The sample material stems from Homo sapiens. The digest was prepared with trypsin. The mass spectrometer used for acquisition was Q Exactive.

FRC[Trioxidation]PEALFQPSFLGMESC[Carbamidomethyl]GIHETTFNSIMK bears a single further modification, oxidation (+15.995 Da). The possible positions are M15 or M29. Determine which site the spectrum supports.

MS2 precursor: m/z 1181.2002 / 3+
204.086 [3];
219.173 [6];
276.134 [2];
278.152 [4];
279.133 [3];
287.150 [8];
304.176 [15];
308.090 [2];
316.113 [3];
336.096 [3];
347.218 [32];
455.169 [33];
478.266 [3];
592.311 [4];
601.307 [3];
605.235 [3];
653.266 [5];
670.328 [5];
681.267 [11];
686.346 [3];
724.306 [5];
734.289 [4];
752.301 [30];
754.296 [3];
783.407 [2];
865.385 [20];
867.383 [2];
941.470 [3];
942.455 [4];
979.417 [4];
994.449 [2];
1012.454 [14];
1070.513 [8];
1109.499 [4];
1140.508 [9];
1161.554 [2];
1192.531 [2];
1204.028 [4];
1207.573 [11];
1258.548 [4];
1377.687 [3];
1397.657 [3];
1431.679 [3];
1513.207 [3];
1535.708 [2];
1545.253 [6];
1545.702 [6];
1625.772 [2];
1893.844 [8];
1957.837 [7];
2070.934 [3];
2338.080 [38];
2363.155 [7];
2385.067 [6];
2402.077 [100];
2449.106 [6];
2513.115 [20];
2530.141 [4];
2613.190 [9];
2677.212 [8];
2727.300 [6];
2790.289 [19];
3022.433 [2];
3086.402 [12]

y2 at 278.152, y9 at 1070.513 and y10 at 1207.573 can be explained by M15 but not by M29. So it is M15: FRC[Trioxidation]PEALFQPSFLGM[Oxidation]ESC[Carbamidomethyl]GIHETTFNSIMK.

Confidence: 0.90
Explained peaks:
y21: 2402.08
y21-CH4SO: 2338.08
b3: 455.17
b6: 752.30
b7: 865.39
y22-NH3: 2513.12
y24: 2790.29
b2: 304.18
b8: 1012.45
y10: 1207.57
b5: 681.27
y23-CH4SO: 2613.19
b9: 1140.51
y9: 1070.51
y23: 2677.21
y17-CH4SO: 1893.84
b2-NH3: 287.15
y17: 1957.84
y21-NH3: 2385.07
a5: 653.27
a6: 724.31
y2: 278.15
y22: 2530.14
b6-H2O: 734.29
y17 2+: 979.42
y5: 592.31
y19 2+: 1109.50
y18: 2070.93
y4: 478.27
y8: 941.47
internal PEALFQ: 686.35
y12: 1377.69
b8-H2O: 994.45
internal FQ: 276.13
y21-H2O 2+: 1192.53
y27-NH3 2+: 1535.71